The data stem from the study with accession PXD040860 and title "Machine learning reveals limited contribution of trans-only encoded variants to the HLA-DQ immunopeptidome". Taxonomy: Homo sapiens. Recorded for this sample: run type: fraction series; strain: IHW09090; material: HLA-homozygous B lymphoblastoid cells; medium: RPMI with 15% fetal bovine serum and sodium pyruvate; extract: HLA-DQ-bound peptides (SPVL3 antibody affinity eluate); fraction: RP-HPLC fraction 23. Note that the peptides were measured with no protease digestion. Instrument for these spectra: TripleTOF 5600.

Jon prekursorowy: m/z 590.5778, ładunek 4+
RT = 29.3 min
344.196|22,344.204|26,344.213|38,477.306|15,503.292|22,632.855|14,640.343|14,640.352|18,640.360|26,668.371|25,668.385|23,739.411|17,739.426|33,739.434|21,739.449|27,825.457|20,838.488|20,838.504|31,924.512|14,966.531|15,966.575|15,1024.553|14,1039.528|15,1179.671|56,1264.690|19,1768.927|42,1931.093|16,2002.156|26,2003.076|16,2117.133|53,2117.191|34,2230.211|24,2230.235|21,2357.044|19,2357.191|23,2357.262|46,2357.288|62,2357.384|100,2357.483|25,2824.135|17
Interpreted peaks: y4 (503.292); y5 (640.352); y6 (739.426); y7 (838.488); y8 (966.531); y12 (1264.690); y12²⁺ (632.855); y13²⁺ (668.385); b8 (825.457); b10 (1024.553)
Best candidate: GALDAQLRQAAGGALQVVHSRQL
Estimated confidence: good, 90%
Modified residues: none
Molecular formula: C100H171N35O31
Mass error: -2.5 ppm
Share of listed intensity explained: 18%
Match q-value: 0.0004
Protein match: Solute carrier family 38 member 10 (SLC38A10, Q9HBR0)
Position in protein: 1087-1109
Organism: Homo sapiens
Precursor neutral mass: 2358.282 Da